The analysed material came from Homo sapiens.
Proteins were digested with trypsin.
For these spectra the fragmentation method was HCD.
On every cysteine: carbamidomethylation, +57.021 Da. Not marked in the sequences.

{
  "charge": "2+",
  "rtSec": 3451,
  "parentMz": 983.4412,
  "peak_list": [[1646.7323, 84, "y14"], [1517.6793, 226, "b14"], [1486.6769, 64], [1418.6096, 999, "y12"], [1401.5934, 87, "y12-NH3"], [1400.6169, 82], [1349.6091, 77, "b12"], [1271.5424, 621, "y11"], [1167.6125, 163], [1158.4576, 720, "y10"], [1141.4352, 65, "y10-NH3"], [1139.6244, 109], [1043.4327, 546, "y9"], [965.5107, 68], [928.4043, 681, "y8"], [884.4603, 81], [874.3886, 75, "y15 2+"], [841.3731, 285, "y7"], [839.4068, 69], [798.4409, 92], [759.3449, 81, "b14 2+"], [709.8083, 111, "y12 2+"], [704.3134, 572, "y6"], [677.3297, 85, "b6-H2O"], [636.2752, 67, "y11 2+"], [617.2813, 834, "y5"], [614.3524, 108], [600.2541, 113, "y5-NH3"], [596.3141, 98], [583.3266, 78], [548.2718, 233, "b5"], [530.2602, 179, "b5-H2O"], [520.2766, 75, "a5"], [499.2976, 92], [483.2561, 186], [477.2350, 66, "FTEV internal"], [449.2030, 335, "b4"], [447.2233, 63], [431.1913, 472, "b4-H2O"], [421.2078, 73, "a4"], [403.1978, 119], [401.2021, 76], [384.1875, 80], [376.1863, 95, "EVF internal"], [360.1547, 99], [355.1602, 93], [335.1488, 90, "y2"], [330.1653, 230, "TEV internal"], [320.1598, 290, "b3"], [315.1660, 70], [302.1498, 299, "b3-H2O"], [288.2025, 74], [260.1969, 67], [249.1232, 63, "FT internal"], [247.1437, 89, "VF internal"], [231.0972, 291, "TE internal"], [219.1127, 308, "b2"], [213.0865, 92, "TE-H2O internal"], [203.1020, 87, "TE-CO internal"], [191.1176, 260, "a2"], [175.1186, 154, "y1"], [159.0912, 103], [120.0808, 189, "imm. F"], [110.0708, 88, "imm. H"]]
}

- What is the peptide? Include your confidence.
  AFTEVFLDDSHSPANCR, probability 99%

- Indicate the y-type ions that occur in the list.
  y1, y2, y5, y6, y7, y8, y9, y10, y11, y12, y14 and y15.

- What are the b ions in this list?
  b2, b3, b4, b5, b12 and b14.

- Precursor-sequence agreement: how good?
  m/z (calc) = 983.4416; error = -0.4 ppm.

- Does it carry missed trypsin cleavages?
  None present.